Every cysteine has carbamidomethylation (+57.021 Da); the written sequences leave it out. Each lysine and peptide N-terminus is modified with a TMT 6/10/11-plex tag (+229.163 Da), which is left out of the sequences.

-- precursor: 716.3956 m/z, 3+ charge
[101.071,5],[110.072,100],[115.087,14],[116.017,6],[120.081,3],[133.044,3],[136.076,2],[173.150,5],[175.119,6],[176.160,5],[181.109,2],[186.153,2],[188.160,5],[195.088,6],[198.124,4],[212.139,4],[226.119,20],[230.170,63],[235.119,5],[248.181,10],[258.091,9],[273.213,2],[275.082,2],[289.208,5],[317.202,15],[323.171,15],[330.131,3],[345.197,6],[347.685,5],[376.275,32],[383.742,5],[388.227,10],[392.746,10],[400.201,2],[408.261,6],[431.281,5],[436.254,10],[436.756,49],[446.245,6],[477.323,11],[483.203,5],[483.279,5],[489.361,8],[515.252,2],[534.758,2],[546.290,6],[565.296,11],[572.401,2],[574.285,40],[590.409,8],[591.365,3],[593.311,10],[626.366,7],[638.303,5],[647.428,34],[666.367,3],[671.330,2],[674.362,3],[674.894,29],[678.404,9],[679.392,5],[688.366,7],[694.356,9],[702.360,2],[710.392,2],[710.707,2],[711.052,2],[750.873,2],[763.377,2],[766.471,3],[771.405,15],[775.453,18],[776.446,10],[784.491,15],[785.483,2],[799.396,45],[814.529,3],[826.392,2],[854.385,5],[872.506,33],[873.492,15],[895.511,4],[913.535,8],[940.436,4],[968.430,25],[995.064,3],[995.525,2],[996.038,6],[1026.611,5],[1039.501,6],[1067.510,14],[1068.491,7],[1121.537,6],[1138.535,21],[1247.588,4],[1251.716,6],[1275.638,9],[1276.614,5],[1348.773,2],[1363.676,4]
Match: SPCPQPPQIEHGTIK
Match confidence: very strong, 99%
Mass error: +1.8 ppm
Cleavages seen: 12 of 14
Stretches of unproven order: P2-C3, P7-Q8
Peak identities: 101.071 immonium Q, 110.072 immonium H, 133.044 immonium C(cam), 230.170 cleaved tag, 289.208 a1, 317.202 b1, 323.171 int PQP, 376.275 y1, 383.742 y5-H2O(2+), 392.746 y5(2+), 436.254 int PPQI, 483.203 int PCPQ, 489.361 y2, 546.290 a3, 565.296 int PPQIE, 572.401 y3-H2O, 574.285 b3, 590.409 y3, 626.366 y9(2+), 647.428 y4, 666.367 y10-NH3(2+), 671.330 b4, 674.894 y10(2+), 702.360 int PPQIEH, 710.392 precursor-H2O(3+), 710.707 precursor-NH3(3+), 750.873 b11(2+), 766.471 y5-H2O, 771.405 a5, 784.491 y5, 799.396 b5, 895.511 y6-H2O, 913.535 y6, 1026.611 y7, 1251.716 y9, 1348.773 y10, 1363.676 b10

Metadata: Origin (species): Felis catus. Sample conditions: material: serum. Protein digestion was performed with trypsin. For these measurements the instrument was Q Exactive.